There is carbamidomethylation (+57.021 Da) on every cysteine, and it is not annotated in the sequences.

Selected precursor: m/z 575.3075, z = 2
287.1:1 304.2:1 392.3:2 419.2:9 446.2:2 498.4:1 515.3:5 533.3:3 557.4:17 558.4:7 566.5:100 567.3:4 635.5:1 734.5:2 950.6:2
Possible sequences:
1) QASEVQDTK(+8)K(+8) (95%)
Modified residues: a heavy SILAC label on K9 and a heavy SILAC label on K10
Molecular formula: C34[13C]12H80N10[15N]4O19
Calculated mass: 1148.6008 Da
Precursor neutral mass: 1148.600 Da
Residues whose order the peaks leave open: Q1-A2, E4-V5, Q6-D7, T8-K10
Peak labels: precursor-18(2+) 566.5; b5 515.3; y8 950.6; y3 392.3; b3 287.1

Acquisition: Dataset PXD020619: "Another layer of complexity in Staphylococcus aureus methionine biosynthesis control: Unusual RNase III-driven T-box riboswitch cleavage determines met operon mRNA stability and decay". Sample: Staphylococcus aureus subsp. aureus str. Newman. Cleaved with trypsin. The fragment scans are low resolution (about ±0.5 m/z).